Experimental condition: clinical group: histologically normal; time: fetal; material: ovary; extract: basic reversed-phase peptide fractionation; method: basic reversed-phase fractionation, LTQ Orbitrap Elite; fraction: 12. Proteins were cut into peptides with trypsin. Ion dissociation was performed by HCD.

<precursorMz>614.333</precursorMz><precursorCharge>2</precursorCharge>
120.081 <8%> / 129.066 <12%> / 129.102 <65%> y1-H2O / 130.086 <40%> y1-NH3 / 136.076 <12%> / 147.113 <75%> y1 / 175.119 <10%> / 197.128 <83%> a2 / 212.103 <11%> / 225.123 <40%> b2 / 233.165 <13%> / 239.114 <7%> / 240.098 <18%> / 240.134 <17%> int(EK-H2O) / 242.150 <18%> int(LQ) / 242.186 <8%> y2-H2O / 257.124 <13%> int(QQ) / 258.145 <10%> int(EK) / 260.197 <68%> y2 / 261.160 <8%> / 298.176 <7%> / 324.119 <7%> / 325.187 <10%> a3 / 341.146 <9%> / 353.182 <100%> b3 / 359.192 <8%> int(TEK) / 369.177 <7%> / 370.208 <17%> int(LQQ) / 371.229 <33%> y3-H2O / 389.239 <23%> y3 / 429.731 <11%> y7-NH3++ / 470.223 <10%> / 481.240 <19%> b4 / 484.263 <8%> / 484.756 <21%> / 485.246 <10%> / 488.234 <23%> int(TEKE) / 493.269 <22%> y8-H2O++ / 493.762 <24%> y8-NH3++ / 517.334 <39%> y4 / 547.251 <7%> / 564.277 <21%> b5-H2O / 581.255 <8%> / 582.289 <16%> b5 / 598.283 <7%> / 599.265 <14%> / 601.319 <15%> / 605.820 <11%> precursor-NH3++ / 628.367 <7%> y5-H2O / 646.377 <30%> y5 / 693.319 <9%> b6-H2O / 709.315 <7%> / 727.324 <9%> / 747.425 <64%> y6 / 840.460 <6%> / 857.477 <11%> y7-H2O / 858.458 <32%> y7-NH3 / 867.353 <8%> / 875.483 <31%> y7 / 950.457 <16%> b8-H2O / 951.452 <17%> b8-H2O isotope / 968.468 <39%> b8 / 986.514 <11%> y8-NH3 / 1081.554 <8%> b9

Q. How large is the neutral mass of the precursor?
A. 1226.651 Da, which is the difference m/z − 1.00728 multiplied by 2.

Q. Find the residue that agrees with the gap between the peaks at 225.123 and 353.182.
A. The difference is 128.059, which corresponds to glutamine (Q), residue mass 128.059.

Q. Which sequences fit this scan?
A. [-17.0265]-QLQQTEKELK
Chance of being right: 99%
Alternatives: none close

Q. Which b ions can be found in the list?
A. b2, b3, b4, b5, b8 and b9.

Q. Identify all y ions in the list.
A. y1, y2, y3, y4, y5, y6 and y7.

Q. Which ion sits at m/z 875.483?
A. What appears at m/z 875.483 is y7, namely the last 7 residues (QTEKELK), charge 1+.

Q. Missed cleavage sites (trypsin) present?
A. 1 altogether: after K7.